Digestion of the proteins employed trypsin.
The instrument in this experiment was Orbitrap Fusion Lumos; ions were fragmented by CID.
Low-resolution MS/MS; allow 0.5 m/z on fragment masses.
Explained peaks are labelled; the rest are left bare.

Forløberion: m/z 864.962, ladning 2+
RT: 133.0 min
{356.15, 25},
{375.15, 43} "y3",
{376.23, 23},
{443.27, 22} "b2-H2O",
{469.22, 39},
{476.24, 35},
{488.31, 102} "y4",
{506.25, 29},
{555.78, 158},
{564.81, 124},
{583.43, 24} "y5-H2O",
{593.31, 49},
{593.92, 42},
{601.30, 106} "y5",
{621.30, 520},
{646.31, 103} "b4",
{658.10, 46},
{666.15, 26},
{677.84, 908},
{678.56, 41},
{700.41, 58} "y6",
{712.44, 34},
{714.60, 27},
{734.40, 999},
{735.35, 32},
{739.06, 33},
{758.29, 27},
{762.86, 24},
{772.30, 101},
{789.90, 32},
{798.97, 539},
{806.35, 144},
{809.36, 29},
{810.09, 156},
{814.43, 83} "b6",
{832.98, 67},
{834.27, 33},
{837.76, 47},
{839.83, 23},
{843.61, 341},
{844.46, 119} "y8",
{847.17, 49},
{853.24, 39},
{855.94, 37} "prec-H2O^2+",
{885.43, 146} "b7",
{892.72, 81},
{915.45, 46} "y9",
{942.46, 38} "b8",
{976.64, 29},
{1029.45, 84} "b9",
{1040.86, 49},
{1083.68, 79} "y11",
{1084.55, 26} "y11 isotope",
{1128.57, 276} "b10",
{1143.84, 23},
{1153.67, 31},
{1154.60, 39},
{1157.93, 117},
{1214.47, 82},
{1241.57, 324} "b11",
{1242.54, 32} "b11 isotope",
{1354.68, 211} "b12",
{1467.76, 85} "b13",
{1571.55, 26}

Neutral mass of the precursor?
(m/z − 1.00728) × 2 = 1727.909 Da.

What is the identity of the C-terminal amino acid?
That is asparagine (N).

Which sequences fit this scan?
1) (+229.16)-AC(+57.02)ANPAAGSVILLEN | secure, 99%

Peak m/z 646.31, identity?
m/z 646.31, ion b4, the first 4 residues (ACAN), charge 1+.